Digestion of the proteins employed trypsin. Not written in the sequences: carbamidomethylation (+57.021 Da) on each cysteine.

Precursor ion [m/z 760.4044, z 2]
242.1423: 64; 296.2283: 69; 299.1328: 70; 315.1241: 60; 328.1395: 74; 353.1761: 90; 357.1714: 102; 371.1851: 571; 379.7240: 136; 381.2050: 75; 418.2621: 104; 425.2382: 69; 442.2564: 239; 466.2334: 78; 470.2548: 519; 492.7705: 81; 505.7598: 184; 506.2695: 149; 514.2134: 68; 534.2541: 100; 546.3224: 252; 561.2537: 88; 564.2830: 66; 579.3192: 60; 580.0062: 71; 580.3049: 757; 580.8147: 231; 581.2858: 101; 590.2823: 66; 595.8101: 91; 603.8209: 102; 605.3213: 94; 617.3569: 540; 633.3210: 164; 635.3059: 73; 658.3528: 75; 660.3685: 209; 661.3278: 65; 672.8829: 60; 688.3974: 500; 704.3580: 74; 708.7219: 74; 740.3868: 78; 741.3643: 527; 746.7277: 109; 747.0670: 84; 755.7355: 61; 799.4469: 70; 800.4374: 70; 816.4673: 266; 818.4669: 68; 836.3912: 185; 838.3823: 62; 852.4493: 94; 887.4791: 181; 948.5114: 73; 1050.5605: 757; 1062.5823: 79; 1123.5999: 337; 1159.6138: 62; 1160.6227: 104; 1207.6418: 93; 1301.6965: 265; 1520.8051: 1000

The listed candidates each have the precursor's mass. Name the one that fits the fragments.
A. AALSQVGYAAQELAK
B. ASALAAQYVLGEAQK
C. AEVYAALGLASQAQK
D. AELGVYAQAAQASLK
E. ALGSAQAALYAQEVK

D
A count of matched b and y ions gives 0 for A, 0 for B, 2 for C, 13 for D and 0 for E.

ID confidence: 99%
Explained peaks: {"y4": 418.2621, "y5": 546.3224, "y6": 617.3569, "y7": 688.3974, "y8": 816.4673, "y9": 887.4791, "y10": 1050.5605, "y12++": 603.8209, "y13++": 660.3685, "b4": 371.1851, "b5": 470.2548, "b6": 633.3210, "b7": 704.3580, "y13-H2O": 1301.6965, "b4-H2O": 353.1761}